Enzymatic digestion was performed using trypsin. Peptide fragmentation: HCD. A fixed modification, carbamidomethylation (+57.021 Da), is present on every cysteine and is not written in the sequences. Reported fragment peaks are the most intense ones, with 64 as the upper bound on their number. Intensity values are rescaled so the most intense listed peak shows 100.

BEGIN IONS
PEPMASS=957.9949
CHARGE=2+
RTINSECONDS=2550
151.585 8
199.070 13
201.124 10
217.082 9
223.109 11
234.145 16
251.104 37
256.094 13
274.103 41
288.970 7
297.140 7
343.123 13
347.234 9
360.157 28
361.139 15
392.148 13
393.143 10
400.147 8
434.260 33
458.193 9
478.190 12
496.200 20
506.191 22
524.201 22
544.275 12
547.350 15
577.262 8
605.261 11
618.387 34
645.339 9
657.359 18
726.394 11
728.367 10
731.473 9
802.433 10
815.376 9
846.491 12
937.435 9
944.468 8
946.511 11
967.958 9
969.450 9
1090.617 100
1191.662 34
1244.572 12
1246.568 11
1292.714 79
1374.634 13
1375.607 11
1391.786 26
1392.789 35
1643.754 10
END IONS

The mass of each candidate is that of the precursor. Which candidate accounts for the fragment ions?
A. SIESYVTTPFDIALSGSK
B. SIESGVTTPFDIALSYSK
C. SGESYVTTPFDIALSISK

SGESYVTTPFDIALSISK (C). Compare the matched b and y ions: 2 for A, 2 for B and 14 for C.

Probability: 0.99
Interpreted peaks:
internal ES-H2O: 199.070
internal VT: 201.124
internal ES: 217.082
internal SY-CO: 223.109
y2: 234.145
internal SY: 251.104
b3-H2O: 256.094
b3: 274.103
b4-H2O: 343.123
y3: 347.234
internal PFD: 360.157
b4: 361.139
y4: 434.260
b5-H2O: 506.191
b5: 524.201
internal PFDIA: 544.275
y5: 547.350
b6-H2O: 605.261
y6: 618.387
internal PFDIAL: 657.359
y7: 731.473
y8: 846.491
y10: 1090.617
y11: 1191.662
y12: 1292.714
y13: 1391.786
y13 isotope: 1392.789